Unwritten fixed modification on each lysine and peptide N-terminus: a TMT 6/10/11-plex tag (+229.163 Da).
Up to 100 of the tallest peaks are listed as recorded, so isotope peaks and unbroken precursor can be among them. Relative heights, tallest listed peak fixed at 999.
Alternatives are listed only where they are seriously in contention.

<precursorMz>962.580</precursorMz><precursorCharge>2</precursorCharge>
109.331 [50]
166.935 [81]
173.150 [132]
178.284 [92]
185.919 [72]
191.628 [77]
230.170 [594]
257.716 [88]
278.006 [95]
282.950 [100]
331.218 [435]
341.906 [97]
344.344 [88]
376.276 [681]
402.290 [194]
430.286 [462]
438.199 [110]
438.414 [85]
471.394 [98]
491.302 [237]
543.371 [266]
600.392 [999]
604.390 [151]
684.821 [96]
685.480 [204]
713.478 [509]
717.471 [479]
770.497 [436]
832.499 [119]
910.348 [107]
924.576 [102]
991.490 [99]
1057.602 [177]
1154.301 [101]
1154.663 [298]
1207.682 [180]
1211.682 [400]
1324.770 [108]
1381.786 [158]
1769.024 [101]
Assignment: TVLGIGPGPADLIDK [very strong]
Modifications: only the fixed ones
Formula: C82[13C]8H152N18[15N]2O25
Intensity explained: 81%
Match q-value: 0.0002
Protein match: Peptidyl-tRNA hydrolase 2, mitochondrial (PTRH2, A0A8C0MEZ1)
Residues: 157-171
Species: Canis lupus
Neutral mass: 1923.145 Da
Annotation: 600.392 is b4 | 376.276 is y1 | 230.170 is tag ion | 713.478 is b5 | 717.471 is y4 | 430.286 is b2 | 770.497 is b6 | 331.218 is b1 | 1211.682 is y10 | 1154.663 is y9 | 543.371 is b3 | 491.302 is y2 | 685.480 is a5 | 402.290 is a2 | 1207.682 is b11 | 1057.602 is y8 | 1381.786 is y12 | 604.390 is y3 | 832.499 is y5 | 438.199 is int PGPAD | 1324.770 is y11 | 924.576 is b8

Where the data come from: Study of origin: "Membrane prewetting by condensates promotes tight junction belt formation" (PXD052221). Sampled organism(s): Canis lupus familiaris. Experimental condition: strain: MDCK-II. Proteolysis: trypsin. Measured on Orbitrap Fusion Lumos.